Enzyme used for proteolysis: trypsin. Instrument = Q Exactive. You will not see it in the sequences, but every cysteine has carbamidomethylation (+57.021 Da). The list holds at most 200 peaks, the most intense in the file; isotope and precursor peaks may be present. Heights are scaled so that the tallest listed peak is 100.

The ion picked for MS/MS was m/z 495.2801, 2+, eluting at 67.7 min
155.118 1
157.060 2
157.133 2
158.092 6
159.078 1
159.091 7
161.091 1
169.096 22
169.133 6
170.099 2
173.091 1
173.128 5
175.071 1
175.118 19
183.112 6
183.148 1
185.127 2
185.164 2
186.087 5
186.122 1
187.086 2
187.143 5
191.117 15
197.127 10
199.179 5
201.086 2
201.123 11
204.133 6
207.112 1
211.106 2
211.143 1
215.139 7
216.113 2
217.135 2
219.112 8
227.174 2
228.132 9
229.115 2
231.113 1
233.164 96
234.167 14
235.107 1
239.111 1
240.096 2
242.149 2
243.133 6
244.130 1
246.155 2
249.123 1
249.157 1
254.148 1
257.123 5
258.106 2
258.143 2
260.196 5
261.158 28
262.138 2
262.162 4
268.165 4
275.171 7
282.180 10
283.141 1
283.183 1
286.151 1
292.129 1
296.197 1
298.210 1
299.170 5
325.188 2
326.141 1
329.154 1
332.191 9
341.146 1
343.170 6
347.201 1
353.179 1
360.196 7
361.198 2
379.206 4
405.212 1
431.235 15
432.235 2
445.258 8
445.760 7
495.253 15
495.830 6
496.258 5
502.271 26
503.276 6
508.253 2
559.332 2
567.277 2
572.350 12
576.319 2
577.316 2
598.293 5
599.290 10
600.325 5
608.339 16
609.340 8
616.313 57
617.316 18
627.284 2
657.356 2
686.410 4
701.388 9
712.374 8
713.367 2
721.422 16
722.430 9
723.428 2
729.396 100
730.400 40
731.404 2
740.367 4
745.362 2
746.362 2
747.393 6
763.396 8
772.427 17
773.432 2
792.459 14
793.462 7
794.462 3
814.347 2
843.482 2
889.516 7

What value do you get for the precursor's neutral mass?
From (m/z − 1.00728) × 2 we get 988.546 Da.

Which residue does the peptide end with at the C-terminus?
R (arginine).

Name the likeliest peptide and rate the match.
FILNAANAR
Assignment confidence: secure, 99%

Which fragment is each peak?
y_7+ 729.396; a_2+ 233.164; y_6+ 616.313; y_7+ isotope 730.400; b_2+ 261.158; y_5+ 502.271; y_1+ 175.118; y_6+ isotope 617.316; y_4+ 431.235; a_2+ isotope 234.167; y_6-NH3+ 599.290; LN internal 228.132; y_7-NH3+ 712.374; y_3+ 360.196; y_1-NH3+ 158.092; y_3-NH3+ 343.170; y_5+ isotope 503.276; LNA internal 299.170; IL-CO internal 199.179; NAA internal 257.123; NA internal 186.087; b_2+ isotope 262.162; y_7+ 2nd isotope 731.404; y_2+ 246.155; IL internal 227.174; y_4+ isotope 432.235; y_3+ isotope 361.198

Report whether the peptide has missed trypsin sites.
No site was missed.

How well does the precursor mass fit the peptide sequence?
m/z calculated: 495.2800. Resulting error: +0.2 ppm.

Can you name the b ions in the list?
b2.

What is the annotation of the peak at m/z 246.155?
Assignment for m/z 246.155: y_2+, i.e. the last 2 residues (AR), charge 1+.